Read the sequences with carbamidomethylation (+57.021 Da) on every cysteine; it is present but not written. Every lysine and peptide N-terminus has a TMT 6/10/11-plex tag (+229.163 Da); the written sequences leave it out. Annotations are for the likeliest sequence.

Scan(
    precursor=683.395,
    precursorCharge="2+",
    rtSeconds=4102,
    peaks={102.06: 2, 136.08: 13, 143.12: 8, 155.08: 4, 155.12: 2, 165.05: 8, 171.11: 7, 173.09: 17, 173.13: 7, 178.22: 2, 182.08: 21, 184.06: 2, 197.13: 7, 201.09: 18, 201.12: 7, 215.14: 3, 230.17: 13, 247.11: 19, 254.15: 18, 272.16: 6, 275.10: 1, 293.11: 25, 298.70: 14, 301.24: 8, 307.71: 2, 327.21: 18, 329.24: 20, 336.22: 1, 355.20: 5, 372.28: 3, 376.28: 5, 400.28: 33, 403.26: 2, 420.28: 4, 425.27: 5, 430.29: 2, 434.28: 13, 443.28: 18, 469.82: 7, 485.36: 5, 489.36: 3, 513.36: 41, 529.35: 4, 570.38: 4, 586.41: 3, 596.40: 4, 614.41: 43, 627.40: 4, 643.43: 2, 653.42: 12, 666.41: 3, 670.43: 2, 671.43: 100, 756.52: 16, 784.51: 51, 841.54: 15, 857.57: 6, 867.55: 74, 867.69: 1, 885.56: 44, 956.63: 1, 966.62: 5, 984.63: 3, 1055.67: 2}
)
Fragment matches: y1+ +Y (182.08); b1+ +V (329.24); b2+ +A (400.28); b3+ +L (513.36); b4+ +T (614.41); b5+ +G (671.43); b6+ +L (784.51); b7+ +T (885.56); b8+ +V (984.63); b9+ +A (1055.67); y2-H2O+ (293.11); b4-H2O+ (596.40); b5-H2O+ (653.42); b7-H2O+ (867.55); b8-H2O+ (966.62); a1+ (301.24); a2+ (372.28); a3+ (485.36); a4+ (586.41); a5+ (643.43); a6+ (756.52); a7+ (857.57); a8+ (956.63); GL-CO internal (143.12); GL internal (171.11); AE-CO internal (173.09); TV-CO internal (173.13); LT-H2O internal (197.13); AE internal (201.09); TV internal (201.12); LT internal (215.14); LTG-H2O internal (254.15); LTG internal (272.16); imm. E (102.06); imm. Y (136.08); tag ion (230.17)
Likeliest peptide: VALTGLTVAEY (high, 99%)
Modified residues: only the fixed ones | Elemental formula: C60[13C]4H105N12[15N]O19 | Monoisotopic mass: 1364.7754 Da | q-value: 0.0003 | Source protein: ATP synthase F(1) complex catalytic subunit beta, mitochondrial (Atp5f1b, P56480) | Species: Mus musculus | Neutral mass: 1364.775 Da

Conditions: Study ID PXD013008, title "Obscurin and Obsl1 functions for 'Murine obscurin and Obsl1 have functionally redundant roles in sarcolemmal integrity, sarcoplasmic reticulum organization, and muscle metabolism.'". Organism of origin: Mus musculus. Sample details: run type: fraction series; material: tibialis anterior muscle. Enzymatic digestion was performed using trypsin. Acquisition details: instrument LTQ Orbitrap Elite, fragmentation HCD.